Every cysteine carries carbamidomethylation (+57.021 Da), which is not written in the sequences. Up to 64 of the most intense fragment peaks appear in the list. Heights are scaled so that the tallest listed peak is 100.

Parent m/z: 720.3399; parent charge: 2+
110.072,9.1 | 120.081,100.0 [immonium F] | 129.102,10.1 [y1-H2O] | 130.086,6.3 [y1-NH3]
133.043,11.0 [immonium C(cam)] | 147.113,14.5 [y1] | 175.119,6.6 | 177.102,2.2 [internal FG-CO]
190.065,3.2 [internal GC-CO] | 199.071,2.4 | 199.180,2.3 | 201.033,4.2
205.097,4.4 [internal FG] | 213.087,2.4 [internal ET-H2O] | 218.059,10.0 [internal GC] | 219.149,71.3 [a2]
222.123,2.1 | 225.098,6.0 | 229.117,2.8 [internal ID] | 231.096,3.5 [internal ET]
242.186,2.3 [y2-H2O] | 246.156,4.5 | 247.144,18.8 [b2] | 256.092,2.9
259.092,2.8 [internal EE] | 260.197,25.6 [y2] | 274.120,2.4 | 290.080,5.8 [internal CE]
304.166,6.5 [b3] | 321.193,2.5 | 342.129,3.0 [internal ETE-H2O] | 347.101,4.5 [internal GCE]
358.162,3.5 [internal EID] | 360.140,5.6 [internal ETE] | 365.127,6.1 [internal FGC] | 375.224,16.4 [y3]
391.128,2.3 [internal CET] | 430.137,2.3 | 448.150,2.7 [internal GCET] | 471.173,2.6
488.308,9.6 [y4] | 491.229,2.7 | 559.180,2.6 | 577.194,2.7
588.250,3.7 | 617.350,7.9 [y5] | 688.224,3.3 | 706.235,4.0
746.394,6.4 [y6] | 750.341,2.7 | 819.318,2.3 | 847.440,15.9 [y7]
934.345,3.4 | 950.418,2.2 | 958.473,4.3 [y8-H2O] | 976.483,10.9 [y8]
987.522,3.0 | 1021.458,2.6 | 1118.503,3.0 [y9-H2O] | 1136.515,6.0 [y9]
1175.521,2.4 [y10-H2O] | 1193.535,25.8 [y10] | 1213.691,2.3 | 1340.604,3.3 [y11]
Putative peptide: VFGCETEEIDLK - 99%
Mass error: +0.2 ppm; Share of listed intensity explained: 84%; Backbone bonds with an ion: 11 of 11; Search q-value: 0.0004; Observed mass: 1438.665 Da

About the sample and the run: The study's record names Spodoptera frugiperda and Trichoplusia ni. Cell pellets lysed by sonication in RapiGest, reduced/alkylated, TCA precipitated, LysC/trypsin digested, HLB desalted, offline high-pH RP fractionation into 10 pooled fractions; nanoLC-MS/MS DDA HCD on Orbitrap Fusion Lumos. Digestion of the proteins employed trypsin. Fragments with a clear isotope pattern were recalculated as singly charged ions.